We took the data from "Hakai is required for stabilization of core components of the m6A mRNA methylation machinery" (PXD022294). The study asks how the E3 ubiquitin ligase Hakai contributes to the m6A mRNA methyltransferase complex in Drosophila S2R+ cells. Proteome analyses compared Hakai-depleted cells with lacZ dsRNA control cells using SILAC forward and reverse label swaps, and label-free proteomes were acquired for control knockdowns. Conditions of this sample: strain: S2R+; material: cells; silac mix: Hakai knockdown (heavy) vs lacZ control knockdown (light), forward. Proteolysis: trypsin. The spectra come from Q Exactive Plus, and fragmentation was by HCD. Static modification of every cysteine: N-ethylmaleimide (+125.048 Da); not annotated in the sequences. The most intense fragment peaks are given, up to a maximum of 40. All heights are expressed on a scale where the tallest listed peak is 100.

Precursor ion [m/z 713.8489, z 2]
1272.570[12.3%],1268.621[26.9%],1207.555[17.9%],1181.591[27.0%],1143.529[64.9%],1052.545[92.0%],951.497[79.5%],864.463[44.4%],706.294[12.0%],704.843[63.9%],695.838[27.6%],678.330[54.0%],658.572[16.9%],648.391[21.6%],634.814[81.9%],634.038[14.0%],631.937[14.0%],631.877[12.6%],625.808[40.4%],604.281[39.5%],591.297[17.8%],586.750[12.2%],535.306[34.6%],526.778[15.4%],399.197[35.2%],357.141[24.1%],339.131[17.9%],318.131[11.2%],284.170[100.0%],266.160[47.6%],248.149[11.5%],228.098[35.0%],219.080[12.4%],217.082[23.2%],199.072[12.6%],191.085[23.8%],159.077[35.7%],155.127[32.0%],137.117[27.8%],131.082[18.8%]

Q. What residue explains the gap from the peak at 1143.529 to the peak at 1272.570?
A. Gap 129.041: glutamate (E), residue mass 129.043.

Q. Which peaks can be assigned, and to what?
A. 155.13 (y(1)), 284.17 (y(2)), 399.20 (y(3)), 535.31 (y(4)), 648.39 (y(5)), 864.46 (y(7)), 951.50 (y(8)), 1052.55 (y(9)), 526.78 (y(9)++), 1181.59 (y(10)), 591.30 (y(10)++), 1268.62 (y(11)), 634.81 (y(11)++), 678.33 (y(12)++), 159.08 (b(2)), 1143.53 (b(11)), 1272.57 (b(12)), 137.12 (y(1)-H2O), 266.16 (y(2)-H2O), 625.81 (y(11)-H2O++), 228.10 (b(3)-H2O), 357.14 (b(4)-H2O), 131.08 (a(2)), 704.84 (precursor-H2O++), 199.07 (int SE-H2O), 217.08 (int SE), 318.13 (int SET)

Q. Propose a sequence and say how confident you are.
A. ASSETSSEIK[Label:13C(6)15N(2)]DEK[Label:13C(6)15N(2)] (prob. 99%)

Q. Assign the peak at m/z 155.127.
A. The signal at m/z 155.127 is annotated y(1): the last residue (K), charge 1+.